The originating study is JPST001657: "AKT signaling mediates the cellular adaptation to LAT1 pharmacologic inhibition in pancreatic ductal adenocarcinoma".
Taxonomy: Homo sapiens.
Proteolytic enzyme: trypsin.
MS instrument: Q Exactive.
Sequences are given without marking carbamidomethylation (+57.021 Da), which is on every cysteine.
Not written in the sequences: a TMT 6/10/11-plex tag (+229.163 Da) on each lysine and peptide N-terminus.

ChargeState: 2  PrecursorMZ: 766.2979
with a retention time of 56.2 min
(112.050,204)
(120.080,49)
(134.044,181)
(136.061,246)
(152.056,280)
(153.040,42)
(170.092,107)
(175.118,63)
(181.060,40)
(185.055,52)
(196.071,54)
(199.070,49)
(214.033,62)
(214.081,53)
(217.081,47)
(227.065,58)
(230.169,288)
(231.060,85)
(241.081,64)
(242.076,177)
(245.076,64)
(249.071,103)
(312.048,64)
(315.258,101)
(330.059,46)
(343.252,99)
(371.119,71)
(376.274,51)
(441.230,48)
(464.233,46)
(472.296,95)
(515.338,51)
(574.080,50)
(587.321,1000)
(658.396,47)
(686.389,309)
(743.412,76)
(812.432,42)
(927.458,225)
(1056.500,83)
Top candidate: IEDVGS(ph)DEEDD, high
Precursor mass error: -0.1 ppm
Matched intensity: 60%
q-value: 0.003
Order taken from the database: S6-E9
Peaks accounted for: 134.044 = y(1); 217.081 = internal ED-28; 227.065 = internal ED-18; 230.169 = tag ion; 231.060 = y(2)-18; 245.076 = internal ED; 249.071 = y(2); 315.258 = a(1); 343.252 = b(1); 472.296 = b(2); 587.321 = b(3); 658.396 = a(4); 686.389 = b(4); 743.412 = b(5); 812.432 = b(6)-98; 927.458 = b(7)-98; 1056.500 = b(8)-98